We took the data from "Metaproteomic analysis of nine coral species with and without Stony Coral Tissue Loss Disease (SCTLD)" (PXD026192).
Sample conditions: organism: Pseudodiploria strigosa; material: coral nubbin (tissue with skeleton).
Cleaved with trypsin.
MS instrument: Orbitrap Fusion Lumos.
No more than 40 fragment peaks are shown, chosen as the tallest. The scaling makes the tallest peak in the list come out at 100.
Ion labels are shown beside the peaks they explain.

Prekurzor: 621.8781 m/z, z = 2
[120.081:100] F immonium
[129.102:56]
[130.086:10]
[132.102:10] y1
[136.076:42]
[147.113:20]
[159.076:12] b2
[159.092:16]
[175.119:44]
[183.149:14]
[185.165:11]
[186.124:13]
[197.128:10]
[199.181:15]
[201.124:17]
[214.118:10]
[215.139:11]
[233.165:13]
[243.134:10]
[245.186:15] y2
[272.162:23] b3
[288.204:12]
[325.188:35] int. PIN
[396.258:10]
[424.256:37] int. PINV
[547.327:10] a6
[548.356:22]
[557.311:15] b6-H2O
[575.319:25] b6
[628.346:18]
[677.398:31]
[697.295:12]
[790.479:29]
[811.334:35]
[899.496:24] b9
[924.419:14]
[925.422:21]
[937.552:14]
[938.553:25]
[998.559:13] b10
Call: TGLVGFPINVIL
Probability: 99%
Modifications: none
Elemental formula: C60H99N13O15
Calculated monoisotopic mass: 1241.7384 Da
Explained intensity: 36%
Measured neutral mass: 1241.742 Da
Termini: one end was not made by the enzyme
Order not fixed by the main ion series: T1-G2, V4-F6, P7-N9